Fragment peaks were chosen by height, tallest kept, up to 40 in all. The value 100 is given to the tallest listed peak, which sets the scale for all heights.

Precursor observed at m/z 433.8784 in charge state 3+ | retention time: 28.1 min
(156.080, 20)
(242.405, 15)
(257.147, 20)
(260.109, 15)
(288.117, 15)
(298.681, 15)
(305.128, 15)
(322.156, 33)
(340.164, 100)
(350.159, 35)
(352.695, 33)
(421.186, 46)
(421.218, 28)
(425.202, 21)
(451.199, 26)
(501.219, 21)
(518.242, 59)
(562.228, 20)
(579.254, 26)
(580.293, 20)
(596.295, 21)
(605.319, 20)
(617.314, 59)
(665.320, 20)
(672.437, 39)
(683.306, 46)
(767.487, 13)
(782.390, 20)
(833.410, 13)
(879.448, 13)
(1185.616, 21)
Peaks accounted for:
156.080 y1
340.164 y3
596.295 y5
683.306 y6
782.390 y7
879.448 y8
350.159 b2
421.186 b3
518.242 b4
617.314 b5
451.199 y4-NH3
579.254 y5-NH3
665.320 y6-H2O
322.156 a2
First choice: WYAPVSQQPSH
Confidence in the match: confident
Modifications: none
Elemental formula: C60H82N16O17
Mass error: +6.9 ppm
Intensity explained: 60%
Bond coverage: 7 of 10
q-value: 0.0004
Source protein: PRA1 family protein (PRA1F3, A0A3L6FQ08)
Species: Zea mays
Measured neutral mass: 1298.613 Da

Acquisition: The study's record names Arabidopsis thaliana and Zea mays. The enzyme used for digestion was trypsin. Acquisition instrument: TripleTOF 5600.